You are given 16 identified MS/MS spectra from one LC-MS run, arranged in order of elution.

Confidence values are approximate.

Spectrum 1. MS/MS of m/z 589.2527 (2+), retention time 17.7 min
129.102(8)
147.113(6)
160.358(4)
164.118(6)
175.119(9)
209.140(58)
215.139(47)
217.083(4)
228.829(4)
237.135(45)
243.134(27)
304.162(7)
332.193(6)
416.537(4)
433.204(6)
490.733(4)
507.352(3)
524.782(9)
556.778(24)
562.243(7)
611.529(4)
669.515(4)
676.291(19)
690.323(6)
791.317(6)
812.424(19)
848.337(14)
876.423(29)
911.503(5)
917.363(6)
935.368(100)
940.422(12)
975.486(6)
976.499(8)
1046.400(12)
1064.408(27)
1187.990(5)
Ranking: {"IESGDNEEER": "confident"}
Monoisotopic mass: 1176.4895 Da
Mass error: +1.2 ppm
Source protein: Diaphanous protein, putative (EHI_125300, C4M622)
Taxon: Entamoeba histolytica
Measured neutral mass: 1176.491 Da
Order not fixed by the main ion series: none
Identified fragments: y8 935.37, a2 215.14, b2 243.13, y9 1064.41, y5 676.29, y7 848.34, y9-H2O 1046.40, y1 175.12, y4 562.24, y2 304.16, y3 433.20, y8-H2O 917.36, y6 791.32, int. ES 217.08

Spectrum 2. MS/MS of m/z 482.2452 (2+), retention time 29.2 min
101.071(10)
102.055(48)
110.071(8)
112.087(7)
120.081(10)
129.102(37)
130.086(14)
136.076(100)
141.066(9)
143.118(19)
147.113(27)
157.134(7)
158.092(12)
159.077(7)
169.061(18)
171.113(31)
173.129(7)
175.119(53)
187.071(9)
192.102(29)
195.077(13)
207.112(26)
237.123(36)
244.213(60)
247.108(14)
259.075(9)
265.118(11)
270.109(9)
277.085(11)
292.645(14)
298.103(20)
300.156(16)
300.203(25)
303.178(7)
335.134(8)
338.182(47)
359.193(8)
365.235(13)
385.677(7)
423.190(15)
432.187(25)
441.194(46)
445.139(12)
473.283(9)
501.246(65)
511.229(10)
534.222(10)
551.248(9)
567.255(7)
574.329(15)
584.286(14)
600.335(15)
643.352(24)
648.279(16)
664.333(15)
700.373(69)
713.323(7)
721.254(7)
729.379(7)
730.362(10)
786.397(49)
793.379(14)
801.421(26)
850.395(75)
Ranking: {"IGELQM[+15.9949]EK": "confident"}
Monoisotopic mass: 962.4743 Da
Mass error: +1.6 ppm
Source protein: Uncharacterized protein (EHI_087350, C4LXS8)
Taxon: Entamoeba histolytica
Measured neutral mass: 962.476 Da
Order not fixed by the main ion series: M6-E7
Identified fragments: y7 850.40, y7-CH4SO 786.40, imm E 102.06, y1-H2O 129.10, b2 171.11, y1 147.11, a2 143.12, b3 300.16, y5 664.33, y3 423.19, y5-CH4SO 600.34, y6 793.38, y1-NH3 130.09, y4-NH3 534.22, imm Q 101.07, y4 551.25, y3-CH4SO 359.19, y6-CH4SO 729.38

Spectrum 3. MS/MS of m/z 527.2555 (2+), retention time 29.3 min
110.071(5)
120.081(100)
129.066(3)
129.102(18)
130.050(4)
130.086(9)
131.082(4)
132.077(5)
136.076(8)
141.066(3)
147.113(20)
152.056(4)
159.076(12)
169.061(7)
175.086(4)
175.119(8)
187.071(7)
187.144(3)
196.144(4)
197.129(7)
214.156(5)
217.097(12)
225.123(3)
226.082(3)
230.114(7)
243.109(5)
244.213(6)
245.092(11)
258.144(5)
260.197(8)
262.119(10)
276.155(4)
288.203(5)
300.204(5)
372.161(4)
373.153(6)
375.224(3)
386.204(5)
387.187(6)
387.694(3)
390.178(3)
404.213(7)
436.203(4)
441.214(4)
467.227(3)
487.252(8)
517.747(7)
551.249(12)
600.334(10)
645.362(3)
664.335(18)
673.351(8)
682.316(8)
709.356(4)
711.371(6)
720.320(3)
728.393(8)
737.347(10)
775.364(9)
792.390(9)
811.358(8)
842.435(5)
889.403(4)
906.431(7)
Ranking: {"FNQLM[+15.9949]QEK": "confident"}
Monoisotopic mass: 1052.4961 Da
Mass error: +0.3 ppm
Source protein: serine C-palmitoyltransferase (EHI_152280, C4LSR6)
Taxon: Entamoeba histolytica
Measured neutral mass: 1052.496 Da
Order not fixed by the main ion series: none
Identified fragments: imm F 120.08, y1 147.11, y1-H2O 129.10, y5 664.34, y4 551.25, b2-NH3 245.09, b2 262.12, y5-CH4SO 600.33, y6-NH3 775.36, y1-NH3 130.09, y6 792.39, y6-CH4SO 728.39, y4-CH4SO 487.25, y3 404.21, y7 906.43, y3-NH3 387.19, b3-NH3 373.15, int. NQ 243.11, y7-CH4SO 842.44, y2-H2O 258.14, y3-H2O 386.20, y2 276.16, b3-H2O 372.16, b3 390.18, y6-H2O^2 387.69

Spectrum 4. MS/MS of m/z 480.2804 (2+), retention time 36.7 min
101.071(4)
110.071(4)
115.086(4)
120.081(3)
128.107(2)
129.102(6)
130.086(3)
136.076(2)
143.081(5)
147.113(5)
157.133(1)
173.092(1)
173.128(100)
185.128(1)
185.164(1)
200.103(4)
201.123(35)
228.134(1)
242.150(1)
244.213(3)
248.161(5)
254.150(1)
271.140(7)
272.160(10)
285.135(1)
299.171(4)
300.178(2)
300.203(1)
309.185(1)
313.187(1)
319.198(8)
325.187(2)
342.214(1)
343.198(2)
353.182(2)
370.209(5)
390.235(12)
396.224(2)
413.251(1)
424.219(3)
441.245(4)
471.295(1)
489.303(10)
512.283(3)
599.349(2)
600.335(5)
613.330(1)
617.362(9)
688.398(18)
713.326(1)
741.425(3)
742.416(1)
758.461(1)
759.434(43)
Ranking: {"SLAAQVAATK": "confident"}
Monoisotopic mass: 958.5447 Da
Mass error: +1.6 ppm
Source protein: Myosin heavy chain (EHI_110180, C4LU72)
Taxon: Entamoeba histolytica
Measured neutral mass: 958.546 Da
Order not fixed by the main ion series: S1-L2
Identified fragments: a2 173.13, y8 759.43, b2 201.12, y7 688.40, y4 390.24, b3 272.16, y5 489.30, y6 617.36, y3 319.20, int. AAQ 271.14, y1-H2O 129.10, y1 147.11, int. AAQV 370.21, y6-NH3 600.34, y2 248.16, int. AA 143.08, imm Q 101.07, int. AA-CO 115.09, int. AQ 200.10, int. AQV 299.17, y8-H2O 741.43, y1-NH3 130.09, y6-H2O^2 300.18, y6-H2O 599.35, b4-H2O 325.19, b4 343.20, int. LA 185.13, int. QV 228.13, b3-H2O 254.15, int. LA-CO 157.13, y8-NH3 742.42, int. VAA 242.15, int. AT 173.09, y5-H2O 471.30, y6^2 309.19

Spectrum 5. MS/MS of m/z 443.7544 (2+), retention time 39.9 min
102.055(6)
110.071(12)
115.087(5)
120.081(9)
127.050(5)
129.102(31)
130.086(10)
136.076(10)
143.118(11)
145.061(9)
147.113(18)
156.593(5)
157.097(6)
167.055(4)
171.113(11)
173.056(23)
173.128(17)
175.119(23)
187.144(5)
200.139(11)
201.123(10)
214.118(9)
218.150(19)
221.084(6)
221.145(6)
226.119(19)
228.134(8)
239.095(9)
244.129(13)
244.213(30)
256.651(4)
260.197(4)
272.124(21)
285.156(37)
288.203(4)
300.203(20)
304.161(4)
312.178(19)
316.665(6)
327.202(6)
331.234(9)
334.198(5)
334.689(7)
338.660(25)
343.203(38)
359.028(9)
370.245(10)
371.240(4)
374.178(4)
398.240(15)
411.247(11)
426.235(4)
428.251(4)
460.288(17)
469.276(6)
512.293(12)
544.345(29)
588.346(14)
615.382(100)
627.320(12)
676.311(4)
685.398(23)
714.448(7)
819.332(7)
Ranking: {"DGVAVNIAK": "confident"}
Monoisotopic mass: 885.4920 Da
Mass error: +2.6 ppm
Measured neutral mass: 885.494 Da
Order not fixed by the main ion series: D1-G2, V5-N6
Identified fragments: y6 615.38, int. AVN 285.16, y1-H2O 129.10, y5 544.35, b2 173.06, b3 272.12, y2 218.15, y1 147.11, int. AVNI 398.24, a3 244.13, y2-H2O 200.14, y2-NH3 201.12, y1-NH3 130.09, a2 145.06, y3 331.23, int. GVA 228.13, y7 714.45, int. VNI 327.20, y4-NH3 428.25
Likely co-fragmented peptide: LSPQTALR, charge 2, m/z 443.26; its peaks: y1 175.12, y2 288.20, b4 426.24, y4 460.29, y5 588.35, y6 685.40

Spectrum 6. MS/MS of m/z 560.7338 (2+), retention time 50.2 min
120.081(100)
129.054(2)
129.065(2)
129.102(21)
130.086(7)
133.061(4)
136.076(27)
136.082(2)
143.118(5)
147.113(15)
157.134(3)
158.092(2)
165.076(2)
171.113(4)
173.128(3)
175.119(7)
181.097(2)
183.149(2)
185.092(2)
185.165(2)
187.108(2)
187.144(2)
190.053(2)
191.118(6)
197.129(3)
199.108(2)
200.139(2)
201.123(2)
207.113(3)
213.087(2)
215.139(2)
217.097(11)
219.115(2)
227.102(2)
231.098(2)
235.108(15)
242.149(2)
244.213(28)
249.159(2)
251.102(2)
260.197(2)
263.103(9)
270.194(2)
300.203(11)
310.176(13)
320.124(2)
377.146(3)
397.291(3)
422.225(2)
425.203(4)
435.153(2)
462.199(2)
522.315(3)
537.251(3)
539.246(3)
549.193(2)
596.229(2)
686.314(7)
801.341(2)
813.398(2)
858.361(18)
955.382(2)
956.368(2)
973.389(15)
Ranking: {"FDGDFNDYK": "confident"}
Monoisotopic mass: 1119.4509 Da
Mass error: +1.9 ppm
Source protein: ATP-binding cassette protein, putative (EHI_047760, B1N459)
Taxon: Entamoeba histolytica
Measured neutral mass: 1119.453 Da
Order not fixed by the main ion series: none
Identified fragments: imm F 120.08, imm Y 136.08, y1-H2O 129.10, y7 858.36, y8 973.39, a2 235.11, y1 147.11, y2 310.18, b2 263.10, y5 686.31, y1-NH3 130.09, y3 425.20, int. DFN 377.15, y4 539.25, y8-H2O 955.38, y8-NH3 956.37, b3 320.12, y6 801.34, b4 435.15

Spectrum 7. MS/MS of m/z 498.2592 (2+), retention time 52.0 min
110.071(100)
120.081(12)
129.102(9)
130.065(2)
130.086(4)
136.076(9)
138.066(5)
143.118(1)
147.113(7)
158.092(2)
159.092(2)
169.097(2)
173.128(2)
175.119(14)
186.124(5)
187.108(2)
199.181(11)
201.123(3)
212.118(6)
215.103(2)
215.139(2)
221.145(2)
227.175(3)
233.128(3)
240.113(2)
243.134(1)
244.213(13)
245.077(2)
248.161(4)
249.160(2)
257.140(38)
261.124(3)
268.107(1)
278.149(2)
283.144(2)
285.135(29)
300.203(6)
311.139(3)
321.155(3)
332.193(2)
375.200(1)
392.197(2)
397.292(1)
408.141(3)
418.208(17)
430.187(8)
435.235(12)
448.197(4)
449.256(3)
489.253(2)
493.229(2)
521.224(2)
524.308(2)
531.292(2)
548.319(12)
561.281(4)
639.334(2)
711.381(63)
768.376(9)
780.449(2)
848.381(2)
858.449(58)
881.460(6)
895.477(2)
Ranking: {"HFYLPYR": "confident"}
Monoisotopic mass: 994.5025 Da
Mass error: +1.4 ppm
Measured neutral mass: 994.504 Da
Order not fixed by the main ion series: P5-Y6
Identified fragments: imm H 110.07, y5 711.38, y6 858.45, a2 257.14, b2 285.14, y3-NH3 418.21, y1 175.12, imm F 120.08, y3 435.24, y4 548.32, imm Y 136.08, b3-H2O 430.19, b4 561.28, b3 448.20, int. PY 261.12, int. FY 311.14, y2-NH3 321.16, int. PY-CO 233.13, parent-H2O^2 489.25, y1-NH3 158.09, int. FY-CO 283.14, y4-NH3 531.29

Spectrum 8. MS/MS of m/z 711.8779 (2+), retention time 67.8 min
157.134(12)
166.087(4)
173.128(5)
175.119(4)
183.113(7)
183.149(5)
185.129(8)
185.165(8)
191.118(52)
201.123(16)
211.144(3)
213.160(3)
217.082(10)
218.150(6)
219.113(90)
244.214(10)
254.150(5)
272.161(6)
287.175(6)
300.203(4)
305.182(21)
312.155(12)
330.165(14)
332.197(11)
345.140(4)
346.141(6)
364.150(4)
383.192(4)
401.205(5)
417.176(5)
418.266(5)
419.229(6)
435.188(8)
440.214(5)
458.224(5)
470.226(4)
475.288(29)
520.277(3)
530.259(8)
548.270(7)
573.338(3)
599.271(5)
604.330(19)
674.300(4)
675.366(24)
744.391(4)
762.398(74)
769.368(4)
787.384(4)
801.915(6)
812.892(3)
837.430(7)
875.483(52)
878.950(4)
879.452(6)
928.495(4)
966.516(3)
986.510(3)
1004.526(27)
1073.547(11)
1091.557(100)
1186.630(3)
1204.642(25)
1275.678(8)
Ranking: {"FAISELSAEGLSAK": "confident"}
Monoisotopic mass: 1421.7402 Da
Mass error: +0.7 ppm
Measured neutral mass: 1421.741 Da
Order not fixed by the main ion series: A13-K14
Identified fragments: y11 1091.56, b2 219.11, y8 762.40, y9 875.48, a2 191.12, y5 475.29, y10 1004.53, y12 1204.64, y7 675.37, y3 305.18, y6 604.33, y2-NH3 201.12, int. ISE 330.17, int. AI-CO 157.13, int. ISE-H2O 312.16, y11-H2O 1073.55, b3 332.20, int. SE 217.08, int. AI 185.13, y13 1275.68, b5-H2O 530.26, b5 548.27, y3-H2O 287.18, b4 419.23, y2 218.15, int. AIS 272.16, int. AIS-H2O 254.15, y4 418.27, int. AISE 401.21, int. SAEG 345.14, y8-H2O 744.39, a5 520.28, y12-H2O 1186.63, y10-H2O 986.51

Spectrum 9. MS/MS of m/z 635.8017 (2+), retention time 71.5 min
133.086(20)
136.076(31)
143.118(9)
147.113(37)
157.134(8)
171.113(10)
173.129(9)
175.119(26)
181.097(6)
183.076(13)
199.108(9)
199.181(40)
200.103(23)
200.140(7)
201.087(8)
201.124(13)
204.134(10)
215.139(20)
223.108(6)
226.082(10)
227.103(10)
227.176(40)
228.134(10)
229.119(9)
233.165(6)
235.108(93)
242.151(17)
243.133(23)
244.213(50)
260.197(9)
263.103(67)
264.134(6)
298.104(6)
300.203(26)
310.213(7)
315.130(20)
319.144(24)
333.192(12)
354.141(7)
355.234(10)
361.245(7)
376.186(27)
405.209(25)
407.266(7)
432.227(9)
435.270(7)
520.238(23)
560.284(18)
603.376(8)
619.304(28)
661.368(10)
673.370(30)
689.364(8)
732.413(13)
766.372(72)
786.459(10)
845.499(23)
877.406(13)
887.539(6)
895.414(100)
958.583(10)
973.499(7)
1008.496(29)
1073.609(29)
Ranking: {"DFIEFVDTER": "confident"}
Monoisotopic mass: 1269.5877 Da
Mass error: +0.9 ppm
Source protein: Rho guanine nucleotide exchange factor, putative (EHI_038870, C4LZQ9)
Taxon: Entamoeba histolytica
Measured neutral mass: 1269.589 Da
Order not fixed by the main ion series: D1-F2, T8-E9
Identified fragments: y7 895.41, a2 235.11, y6 766.37, b2 263.10, y8 1008.50, y5 619.30, b3 376.19, y1 175.12, y3 405.21, y4 520.24, y7-H2O 877.41

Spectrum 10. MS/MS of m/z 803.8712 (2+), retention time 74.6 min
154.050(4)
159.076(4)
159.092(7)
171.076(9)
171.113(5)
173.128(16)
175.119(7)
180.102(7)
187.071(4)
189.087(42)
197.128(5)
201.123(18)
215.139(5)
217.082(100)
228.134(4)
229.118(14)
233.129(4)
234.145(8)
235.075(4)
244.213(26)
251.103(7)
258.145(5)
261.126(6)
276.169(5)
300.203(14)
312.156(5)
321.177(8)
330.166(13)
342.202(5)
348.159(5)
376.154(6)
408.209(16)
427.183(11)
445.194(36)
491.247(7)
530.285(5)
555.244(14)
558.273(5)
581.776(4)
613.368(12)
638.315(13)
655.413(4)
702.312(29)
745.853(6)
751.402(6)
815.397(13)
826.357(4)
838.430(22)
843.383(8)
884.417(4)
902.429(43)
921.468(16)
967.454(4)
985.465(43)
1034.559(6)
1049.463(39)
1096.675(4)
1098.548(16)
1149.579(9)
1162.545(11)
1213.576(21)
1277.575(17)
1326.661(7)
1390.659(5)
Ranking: {"SELDIM[+15.9949]SLFM[+15.9949]SSSK": "confident"}
Monoisotopic mass: 1605.7266 Da
Mass error: +0.8 ppm
Source protein: RNA helicase (EHI_036900, C4M9V7)
Taxon: Entamoeba histolytica
Measured neutral mass: 1605.728 Da
Order not fixed by the main ion series: S1-E2, S13-K14
Identified fragments: b2 217.08, y9-CH4SO 985.47, y8 902.43, a2 189.09, y9 1049.46, b4 445.19, y6 702.31, y8-CH4SO 838.43, y11-CH4SO 1213.58, int. SL 201.12, y11 1277.58, y4 408.21, int. SL-CO 173.13, y10-CH4SO 1098.55, y5 555.24, int. LD 229.12, b3 330.17, y7 815.40, y6-CH4SO 638.32, y10 1162.55, b4-H2O 427.18, y3 321.18, y2 234.15, y5-CH4SO 491.25, y12-CH4SO 1326.66, int. IM[+15.9949] 261.13, int. DIM[+15.9949] 376.15, y7-CH4SO 751.40, a5 530.29, b5 558.27, b3-H2O 312.16, int. LDI 342.20, y12 1390.66, int. IM[+15.9949]S 348.16, y10^2 581.78, int. M[+15.9949]S 235.08, y8-H2O 884.42

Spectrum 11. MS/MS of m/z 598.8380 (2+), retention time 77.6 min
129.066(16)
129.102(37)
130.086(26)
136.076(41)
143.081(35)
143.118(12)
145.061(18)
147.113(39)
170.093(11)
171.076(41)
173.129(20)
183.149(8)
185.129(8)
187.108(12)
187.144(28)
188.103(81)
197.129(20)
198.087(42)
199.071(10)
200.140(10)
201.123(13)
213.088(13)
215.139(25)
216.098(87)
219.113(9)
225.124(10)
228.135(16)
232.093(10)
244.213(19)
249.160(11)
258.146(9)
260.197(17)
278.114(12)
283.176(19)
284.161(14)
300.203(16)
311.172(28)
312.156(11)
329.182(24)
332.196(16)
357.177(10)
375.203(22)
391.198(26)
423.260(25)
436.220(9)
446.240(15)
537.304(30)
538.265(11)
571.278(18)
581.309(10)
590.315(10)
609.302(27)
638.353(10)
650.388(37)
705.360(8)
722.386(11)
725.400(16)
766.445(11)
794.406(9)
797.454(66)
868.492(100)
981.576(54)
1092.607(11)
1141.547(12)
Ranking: {"NTLAFLNYIK": "confident"}
Monoisotopic mass: 1195.6601 Da
Mass error: +1.1 ppm
Source protein: RGS domain-containing protein (EHI_160870, C4M2Q5)
Taxon: Entamoeba histolytica
Measured neutral mass: 1195.661 Da
Order not fixed by the main ion series: N1-T2
Identified fragments: y7 868.49, b2 216.10, a2 188.10, y6 797.45, y8 981.58, b2-H2O 198.09, imm Y 136.08, y1 147.11, y1-H2O 129.10, y5 650.39, y4 537.30, int. TL-CO 187.14, b3-H2O 311.17, int. LNY 391.20, y1-NH3 130.09, y3 423.26, int. TL 215.14, b3 329.18, int. FLN 375.20, int. TL-H2O 197.13, y2 260.20, int. LN 228.14, int. LAF 332.20, int. AFLN 446.24, int. NY 278.11, int. FLNY 538.27, b3-NH3 312.16, int. LN-CO 200.14, b2-NH3 199.07, int. AF 219.11, int. LA 185.13

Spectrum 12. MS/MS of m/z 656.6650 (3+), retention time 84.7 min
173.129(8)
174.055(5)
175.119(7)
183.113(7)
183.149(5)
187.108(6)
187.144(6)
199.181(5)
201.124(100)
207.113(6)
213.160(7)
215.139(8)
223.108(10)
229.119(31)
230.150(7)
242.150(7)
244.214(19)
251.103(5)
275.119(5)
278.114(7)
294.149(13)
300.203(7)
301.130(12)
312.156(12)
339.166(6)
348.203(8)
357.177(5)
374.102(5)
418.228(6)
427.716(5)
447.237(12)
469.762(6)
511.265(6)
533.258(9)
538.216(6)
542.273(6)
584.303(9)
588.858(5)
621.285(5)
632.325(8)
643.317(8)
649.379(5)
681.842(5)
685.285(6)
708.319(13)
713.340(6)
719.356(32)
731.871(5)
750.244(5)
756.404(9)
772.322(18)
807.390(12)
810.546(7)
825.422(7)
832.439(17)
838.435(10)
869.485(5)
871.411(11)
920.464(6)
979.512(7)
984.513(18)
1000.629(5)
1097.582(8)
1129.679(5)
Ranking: {"DLTLYHQILVSFEDM[+15.9949]K": "confident"}
Monoisotopic mass: 1966.9710 Da
Mass error: +1.1 ppm
Source protein: Uncharacterized protein (EHI_070700, C4M5S1)
Taxon: Entamoeba histolytica
Measured neutral mass: 1966.973 Da
Order not fixed by the main ion series: D1-L2, T3-Y5, H6-I8, E13-D14, M15-K16
Identified fragments: a2 201.12, b2 229.12, b8 984.51, y6 772.32, y2 294.15, y6-CH4SO 708.32, y7-CH4SO 807.39, b3-H2O 312.16, b9 1097.58, y2-CH4SO 230.15, y4 538.22, y5 685.29, int. LYHQ 542.27, y11^2 681.84, y5-CH4SO 621.29

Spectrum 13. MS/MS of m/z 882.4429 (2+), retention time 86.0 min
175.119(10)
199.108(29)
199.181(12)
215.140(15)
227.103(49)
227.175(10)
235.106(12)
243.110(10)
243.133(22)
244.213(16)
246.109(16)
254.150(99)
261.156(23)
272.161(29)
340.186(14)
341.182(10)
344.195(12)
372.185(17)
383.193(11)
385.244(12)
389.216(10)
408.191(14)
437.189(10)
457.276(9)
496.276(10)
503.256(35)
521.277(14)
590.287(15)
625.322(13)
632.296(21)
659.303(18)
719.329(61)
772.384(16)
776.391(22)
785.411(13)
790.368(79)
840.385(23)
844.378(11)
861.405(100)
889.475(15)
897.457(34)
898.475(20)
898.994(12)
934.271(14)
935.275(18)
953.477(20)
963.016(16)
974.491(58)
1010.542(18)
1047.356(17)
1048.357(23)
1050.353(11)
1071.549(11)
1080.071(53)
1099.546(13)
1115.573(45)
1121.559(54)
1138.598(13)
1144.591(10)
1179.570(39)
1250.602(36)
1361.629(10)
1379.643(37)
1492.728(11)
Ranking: {"GTLLEEFLAASENQNK": "confident"}
Monoisotopic mass: 1762.8737 Da
Mass error: -1.4 ppm
Source protein: SPRY domain-containing protein (EHI_025470, C4M334)
Taxon: Entamoeba histolytica
Measured neutral mass: 1762.871 Da
Order not fixed by the main ion series: G1-L3, N15-K16
Identified fragments: y8 861.41, b3-H2O 254.15, y7 790.37, y6 719.33, y9 974.49, y10 1121.56, y12 1379.64, y11 1250.60, y4 503.26, b3 272.16, y2 261.16, int. LE 243.13, y5 632.30, y3-NH3 372.19, b7-H2O 772.38, int. TL 215.14, b6-H2O 625.32, int. LL-CO 199.18, b4 385.24, y13 1492.73, y8-NH3 844.38, int. NQ 243.11, int. LL 227.18, b5-H2O 496.28, y12-H2O 1361.63, y3 389.22

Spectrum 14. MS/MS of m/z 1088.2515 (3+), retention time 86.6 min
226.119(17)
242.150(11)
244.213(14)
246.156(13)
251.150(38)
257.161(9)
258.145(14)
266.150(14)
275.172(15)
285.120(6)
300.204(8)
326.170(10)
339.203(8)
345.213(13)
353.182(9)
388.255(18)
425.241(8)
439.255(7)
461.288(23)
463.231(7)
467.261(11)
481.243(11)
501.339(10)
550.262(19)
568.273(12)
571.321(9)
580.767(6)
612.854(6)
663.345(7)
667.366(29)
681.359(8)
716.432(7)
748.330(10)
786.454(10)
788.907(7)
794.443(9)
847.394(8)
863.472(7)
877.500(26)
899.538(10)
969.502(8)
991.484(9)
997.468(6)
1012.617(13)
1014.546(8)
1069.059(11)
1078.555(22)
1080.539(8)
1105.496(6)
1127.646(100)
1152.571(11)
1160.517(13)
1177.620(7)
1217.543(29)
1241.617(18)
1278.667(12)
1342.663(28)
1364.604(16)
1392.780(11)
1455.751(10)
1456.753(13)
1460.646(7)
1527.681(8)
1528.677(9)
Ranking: {"HIPIPLDILDPPASQSLITYSQM[+15.9949]NTLLQK": "confident"}
Monoisotopic mass: 3261.7319 Da
Mass error: +0.2 ppm
Source protein: Uncharacterized protein (EHI_035430, C4LXX4)
Taxon: Entamoeba histolytica
Measured neutral mass: 3261.733 Da
Order not fixed by the main ion series: H1-I2, P3-I4, P5-D7, P12-A13, S14-L17, S21-Q22, N24-T25, Q28-K29
Identified fragments: b10 1127.65, b2 251.15, int. PLDILD 667.37, y11 1342.66, b4 461.29, y9 1078.56, y3 388.26, y10 1241.62, y2 275.17, y2-NH3 258.15, int. PPA 266.15, b9 1012.62, y12 iso1 1456.75, y11-CH4SO 1278.67, int. PPASQS 568.27, b13 1392.78, int. PPASQ 481.24, int. LQ 242.15, int. PLD 326.17, y12 1455.75, b8 899.54, b7 786.45, y4 501.34, int. PPAS 353.18, y2-H2O 257.16, y6 716.43, int. IPLD 439.26, y7 863.47, y10-CH4SO 1177.62, b11^2 612.85

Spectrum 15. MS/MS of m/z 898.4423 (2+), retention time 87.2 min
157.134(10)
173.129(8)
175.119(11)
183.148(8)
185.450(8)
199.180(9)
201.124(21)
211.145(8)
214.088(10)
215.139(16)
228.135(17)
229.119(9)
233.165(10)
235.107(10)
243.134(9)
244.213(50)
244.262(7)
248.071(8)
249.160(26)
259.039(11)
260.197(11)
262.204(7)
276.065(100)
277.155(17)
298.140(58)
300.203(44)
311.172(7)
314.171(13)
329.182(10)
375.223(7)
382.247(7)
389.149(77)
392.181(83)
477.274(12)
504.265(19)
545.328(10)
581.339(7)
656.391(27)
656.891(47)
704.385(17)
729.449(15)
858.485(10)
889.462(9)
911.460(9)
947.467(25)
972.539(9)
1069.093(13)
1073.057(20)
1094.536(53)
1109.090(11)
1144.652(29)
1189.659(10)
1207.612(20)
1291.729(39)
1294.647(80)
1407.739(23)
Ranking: {"DC[+57.0215]LISLFDQSIEEVK": "confident"}
Monoisotopic mass: 1794.8710 Da
Mass error: -0.5 ppm
Measured neutral mass: 1794.870 Da
Order not fixed by the main ion series: D1-C2, D8-Q9, S10-I11, E13-K15
Identified fragments: b2 276.07, y11 1294.65, b3 389.15, y9 1094.54, y8 947.47, y12 1407.74, y10 1207.61, y4 504.27, y6 704.39, int. QSI 329.18, a2 248.07, y3 375.22, int. QSI-H2O 311.17

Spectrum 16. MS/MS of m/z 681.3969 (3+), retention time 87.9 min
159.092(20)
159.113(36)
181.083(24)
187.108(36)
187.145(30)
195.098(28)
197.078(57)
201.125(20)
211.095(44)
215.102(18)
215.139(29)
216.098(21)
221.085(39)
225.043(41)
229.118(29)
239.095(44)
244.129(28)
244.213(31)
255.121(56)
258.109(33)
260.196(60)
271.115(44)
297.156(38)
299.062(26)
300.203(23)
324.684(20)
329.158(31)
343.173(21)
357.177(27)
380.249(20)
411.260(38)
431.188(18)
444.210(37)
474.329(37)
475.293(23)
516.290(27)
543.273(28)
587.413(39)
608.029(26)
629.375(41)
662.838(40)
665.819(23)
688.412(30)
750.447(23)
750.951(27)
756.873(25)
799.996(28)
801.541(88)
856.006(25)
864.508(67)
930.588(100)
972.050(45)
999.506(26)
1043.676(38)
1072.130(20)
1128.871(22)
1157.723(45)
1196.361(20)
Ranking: {"VSQEVVDKNIETLLTILK": "confident"}
Monoisotopic mass: 2041.1671 Da
Mass error: +0.9 ppm
Source protein: Ras GTPase-activating protein, putative (EHI_126270, C4LW12)
Taxon: Entamoeba histolytica
Measured neutral mass: 2041.169 Da
Order not fixed by the main ion series: V6-K8, T12-L13, L17-K18
Identified fragments: y8 930.59, y7 801.54, y15^2 864.51, y2 260.20, y10 1157.72, y17^2 972.05, b12-H2O^2 662.84, y5 587.41, y9 1043.68, b3-H2O 297.16, b4 444.21, y4 474.33, a2 159.11, b2 187.11, int. QE 258.11, y3^2 187.15, int. EV 229.12, int. TL 215.14, int. DK 244.13, b5 543.27, y14^2 800.00, y13^2 iso1 750.95, int. QEV 357.18, b9 999.51, y15-NH3^2 856.01, y13^2 750.45, int. SQ 216.10, int. EV-CO 201.13, int. VD 215.10

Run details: Sample source (organism): Entamoeba histolytica HM-1:IMSS. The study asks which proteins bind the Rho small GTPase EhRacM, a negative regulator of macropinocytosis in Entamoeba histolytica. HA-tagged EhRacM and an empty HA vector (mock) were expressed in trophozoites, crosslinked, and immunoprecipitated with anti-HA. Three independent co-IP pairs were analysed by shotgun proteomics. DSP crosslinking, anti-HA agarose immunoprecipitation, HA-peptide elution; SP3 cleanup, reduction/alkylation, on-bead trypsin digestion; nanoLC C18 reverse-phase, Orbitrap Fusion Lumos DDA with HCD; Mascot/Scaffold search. Sample conditions: strain: HM-1:IMSS; material: trophozoites; genotype: HA-EhRacM overexpression; treatment: DSP crosslinking; medium: BIS medium; extract: anti-HA co-immunoprecipitation eluate. Digestion of the proteins employed trypsin. The peptides were measured on Orbitrap Fusion Lumos.